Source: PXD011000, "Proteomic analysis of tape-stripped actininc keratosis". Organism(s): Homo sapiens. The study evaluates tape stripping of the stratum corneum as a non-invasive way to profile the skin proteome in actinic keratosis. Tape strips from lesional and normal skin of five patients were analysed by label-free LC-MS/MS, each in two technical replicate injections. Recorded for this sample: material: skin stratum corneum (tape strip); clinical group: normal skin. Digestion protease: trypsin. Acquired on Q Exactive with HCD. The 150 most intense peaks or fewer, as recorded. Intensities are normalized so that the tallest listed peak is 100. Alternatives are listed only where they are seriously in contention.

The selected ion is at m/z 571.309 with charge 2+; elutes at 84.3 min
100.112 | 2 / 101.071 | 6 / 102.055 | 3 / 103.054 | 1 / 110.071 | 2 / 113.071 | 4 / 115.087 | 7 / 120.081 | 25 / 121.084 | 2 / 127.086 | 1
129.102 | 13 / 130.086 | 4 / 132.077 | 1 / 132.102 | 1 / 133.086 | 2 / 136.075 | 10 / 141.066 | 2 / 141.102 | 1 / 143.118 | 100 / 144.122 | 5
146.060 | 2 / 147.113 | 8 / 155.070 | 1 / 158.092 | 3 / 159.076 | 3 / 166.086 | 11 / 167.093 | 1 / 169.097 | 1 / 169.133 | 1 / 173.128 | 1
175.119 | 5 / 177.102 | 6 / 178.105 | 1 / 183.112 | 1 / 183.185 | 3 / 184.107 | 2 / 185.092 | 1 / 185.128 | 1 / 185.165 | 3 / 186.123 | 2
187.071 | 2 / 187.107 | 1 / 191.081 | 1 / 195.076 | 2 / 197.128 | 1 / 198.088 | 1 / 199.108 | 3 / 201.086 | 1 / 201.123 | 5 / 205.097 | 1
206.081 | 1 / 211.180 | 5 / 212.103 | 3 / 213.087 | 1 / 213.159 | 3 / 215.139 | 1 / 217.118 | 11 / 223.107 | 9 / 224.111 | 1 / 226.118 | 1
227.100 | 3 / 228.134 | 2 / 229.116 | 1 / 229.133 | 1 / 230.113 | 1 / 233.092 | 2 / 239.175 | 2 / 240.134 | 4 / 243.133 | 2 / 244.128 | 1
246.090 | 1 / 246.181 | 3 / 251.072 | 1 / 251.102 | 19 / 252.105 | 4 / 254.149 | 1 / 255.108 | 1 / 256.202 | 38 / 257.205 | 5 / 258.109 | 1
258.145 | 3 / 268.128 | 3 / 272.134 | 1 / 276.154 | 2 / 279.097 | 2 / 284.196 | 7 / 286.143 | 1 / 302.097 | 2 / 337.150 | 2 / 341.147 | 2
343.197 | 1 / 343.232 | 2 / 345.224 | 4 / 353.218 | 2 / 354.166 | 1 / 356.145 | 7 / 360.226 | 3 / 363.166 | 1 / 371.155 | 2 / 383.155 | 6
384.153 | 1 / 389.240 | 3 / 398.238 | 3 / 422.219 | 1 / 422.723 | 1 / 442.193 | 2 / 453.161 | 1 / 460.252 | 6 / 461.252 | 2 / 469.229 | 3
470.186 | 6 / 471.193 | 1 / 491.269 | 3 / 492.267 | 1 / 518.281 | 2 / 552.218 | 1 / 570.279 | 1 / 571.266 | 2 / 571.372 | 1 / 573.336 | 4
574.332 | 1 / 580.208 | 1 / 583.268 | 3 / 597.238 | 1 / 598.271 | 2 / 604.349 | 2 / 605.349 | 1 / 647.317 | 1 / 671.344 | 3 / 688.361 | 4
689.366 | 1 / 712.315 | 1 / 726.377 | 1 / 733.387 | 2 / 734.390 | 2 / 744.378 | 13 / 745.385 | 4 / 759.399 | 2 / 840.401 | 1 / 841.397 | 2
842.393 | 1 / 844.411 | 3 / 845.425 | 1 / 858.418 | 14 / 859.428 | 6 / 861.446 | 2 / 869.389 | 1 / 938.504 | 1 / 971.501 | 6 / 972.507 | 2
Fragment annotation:
y(1) +K: 147.113
y(2) +E: 276.154
y(3) +I: 389.240
y(4) +E: 518.281
y(5) +E: 647.317
y(6) +P: 744.378
y(7) +N: 858.418
y(8) +L: 971.501
b(2) +(cam)-IL: 284.196
b(3) +N: 398.238
y(1)-H2O: 129.102
y(1)-NH3: 130.086
y(2)-H2O: 258.145
y(7)-H2O: 840.401
y(7)-NH3: 841.397
a(1): 143.118
a(2): 256.202
int(NP-CO): 184.107
int(PE-CO): 199.108
int(NP): 212.103
int(EI-CO): 215.139
int(PE): 227.100
int(LN): 228.134
int(EI): 243.133
int(NPE): 341.147
int(PEE): 356.145
int(PEEI): 469.229
int(NPEE): 470.186
int(PEEIE): 598.271
imm E: 102.055
a(1) iso1: 144.122
a(2) iso1: 257.205
int(NPEE) iso1: 471.193
y(6) iso1: 745.385
y(7) iso1: 859.428
y(8) iso1: 972.507
Leading candidate: (cam)-ILNPEEIEK (confidence 85%)
Mods: carbamidomethylation on the N-terminus
Chemical formula: C50H84N12O18
Matched intensity: 49%
Bond coverage: 8 of 8
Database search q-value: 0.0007
Taxon: Homo sapiens
Observed mass: 1140.603 Da
Order not shown by the fragments: none